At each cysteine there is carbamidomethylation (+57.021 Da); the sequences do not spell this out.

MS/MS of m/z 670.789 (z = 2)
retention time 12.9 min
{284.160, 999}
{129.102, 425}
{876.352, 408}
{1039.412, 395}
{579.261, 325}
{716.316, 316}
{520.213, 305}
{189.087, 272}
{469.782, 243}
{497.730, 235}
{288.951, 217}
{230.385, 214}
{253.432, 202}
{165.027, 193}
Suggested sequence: STLYCHNCGTK
Probability correct: 99%
Calculated monoisotopic mass: 1339.5649 Da
Intensity explained: 73%
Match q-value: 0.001
Assigned peaks:
{284.160, 999} "b3-H2O"
{129.102, 425} "y1-H2O"
{876.352, 408} "b7"
{1039.412, 395} "y8"
{579.261, 325} "y5"
{716.316, 316} "y6"
{520.213, 305} "y8²⁺"
{189.087, 272} "b2"
{469.782, 243} "?"
{497.730, 235} "?"
{288.951, 217} "?"
{230.385, 214} "?"
{253.432, 202} "?"
{165.027, 193} "?"

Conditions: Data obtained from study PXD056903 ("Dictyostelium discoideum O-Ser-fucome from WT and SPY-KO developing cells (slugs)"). Taxonomy: Dictyostelium discoideum. Conditions of this sample: strain: AX3; genotype: wild type; treatment: immunoprecipitation with anti-O-Ser-fucose antibody; extract: anti-FOS immunoprecipitate. The protease used was trypsin. Instrument: Q Exactive Plus (fragmentation by HCD).